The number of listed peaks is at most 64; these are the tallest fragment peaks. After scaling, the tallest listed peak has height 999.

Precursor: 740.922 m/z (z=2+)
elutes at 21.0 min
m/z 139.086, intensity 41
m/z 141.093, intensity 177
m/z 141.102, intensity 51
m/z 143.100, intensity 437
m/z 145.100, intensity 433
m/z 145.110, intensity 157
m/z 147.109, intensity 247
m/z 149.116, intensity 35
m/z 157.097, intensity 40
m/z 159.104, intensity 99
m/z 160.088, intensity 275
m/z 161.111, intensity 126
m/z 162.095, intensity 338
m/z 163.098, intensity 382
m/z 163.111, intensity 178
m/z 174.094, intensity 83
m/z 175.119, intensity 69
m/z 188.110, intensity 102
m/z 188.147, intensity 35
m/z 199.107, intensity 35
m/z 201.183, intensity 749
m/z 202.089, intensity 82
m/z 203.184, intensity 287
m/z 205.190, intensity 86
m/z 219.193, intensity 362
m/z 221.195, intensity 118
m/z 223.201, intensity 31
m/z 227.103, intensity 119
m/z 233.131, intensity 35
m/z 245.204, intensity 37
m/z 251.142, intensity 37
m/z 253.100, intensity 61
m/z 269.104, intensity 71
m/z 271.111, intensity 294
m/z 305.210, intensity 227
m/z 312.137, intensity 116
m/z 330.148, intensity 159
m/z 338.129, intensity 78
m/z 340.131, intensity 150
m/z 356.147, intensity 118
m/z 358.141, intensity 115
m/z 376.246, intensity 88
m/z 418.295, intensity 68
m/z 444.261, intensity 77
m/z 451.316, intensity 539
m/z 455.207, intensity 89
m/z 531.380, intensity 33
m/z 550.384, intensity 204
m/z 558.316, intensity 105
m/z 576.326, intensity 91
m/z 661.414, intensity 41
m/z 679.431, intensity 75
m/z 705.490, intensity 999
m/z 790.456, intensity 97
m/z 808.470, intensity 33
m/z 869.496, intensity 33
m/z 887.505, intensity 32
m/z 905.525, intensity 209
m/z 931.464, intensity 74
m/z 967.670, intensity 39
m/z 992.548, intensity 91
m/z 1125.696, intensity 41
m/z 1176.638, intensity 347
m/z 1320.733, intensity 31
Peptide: [iTRAQ8plex]-PSSPEEVK[iTRAQ8plex] - 0.99
Formula: C51[13C]14H109N15[15N]2O21 | Calculated monoisotopic mass: 1479.8394 Da | Intensity explained: 19% | Bond coverage: 6 of 7 | Precursor neutral mass: 1479.829 Da
Fragment ions: 451.32 y1+ | 305.21 cleaved tag | 905.53 y5+ | 550.38 y2+ | 558.32 b3-H2O+ | 790.46 y4-H2O+ | 992.55 y6+ | 576.33 b3+ | 444.26 y5-H2O++ | 679.43 y3+ | 931.46 b6+ | 661.41 y3-H2O+ | 808.47 y4+ | 887.51 y5-H2O+

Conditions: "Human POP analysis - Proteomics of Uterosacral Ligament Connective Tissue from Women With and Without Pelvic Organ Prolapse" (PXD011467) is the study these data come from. Sample: Homo sapiens. Sample conditions: material: uterosacral ligament connective tissue. The enzyme used for digestion was trypsin. Instrument for these spectra: Q Exactive.